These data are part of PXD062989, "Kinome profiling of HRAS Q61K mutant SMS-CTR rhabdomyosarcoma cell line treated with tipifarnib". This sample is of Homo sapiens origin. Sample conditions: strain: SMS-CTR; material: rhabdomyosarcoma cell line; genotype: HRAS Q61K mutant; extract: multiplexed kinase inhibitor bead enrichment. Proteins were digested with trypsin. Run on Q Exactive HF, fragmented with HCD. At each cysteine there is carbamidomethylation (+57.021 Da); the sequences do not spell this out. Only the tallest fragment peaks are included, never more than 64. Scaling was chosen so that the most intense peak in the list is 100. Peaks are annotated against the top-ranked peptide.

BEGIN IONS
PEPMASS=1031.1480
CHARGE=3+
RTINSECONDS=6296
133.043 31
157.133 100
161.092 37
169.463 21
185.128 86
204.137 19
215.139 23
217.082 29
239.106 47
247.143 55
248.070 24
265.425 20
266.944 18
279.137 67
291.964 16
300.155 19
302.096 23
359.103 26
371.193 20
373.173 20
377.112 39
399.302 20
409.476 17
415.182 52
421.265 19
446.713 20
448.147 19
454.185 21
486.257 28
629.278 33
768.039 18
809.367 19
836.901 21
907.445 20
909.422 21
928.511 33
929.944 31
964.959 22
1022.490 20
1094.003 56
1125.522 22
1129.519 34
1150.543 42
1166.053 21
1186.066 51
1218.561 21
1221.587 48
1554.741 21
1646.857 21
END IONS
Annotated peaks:
a2: 157.13
b2: 185.13
b21²⁺: 1094.00
b4: 415.18
b23²⁺: 1186.07
b24²⁺: 1221.59
b22²⁺: 1150.54
int CSE: 377.11
y2: 161.09
b6: 629.28
immonium C(cam): 133.04
int CSE-H2O: 359.10
int ADD: 302.10
int LEQ: 371.19
int CSEA: 448.15
b3: 300.16
Leading candidate: LADDVDLEQVANETHGHVGADLAALCSEAA 0.90
Molecular formula: C128H203N37O50S
Theoretical neutral mass: 3090.4200 Da
Precursor mass error: +0.7 ppm
Share of listed intensity explained: 45%
Bonds covered: 9 of 29
Source protein: Transitional endoplasmic reticulum ATPase (VCP, P55072)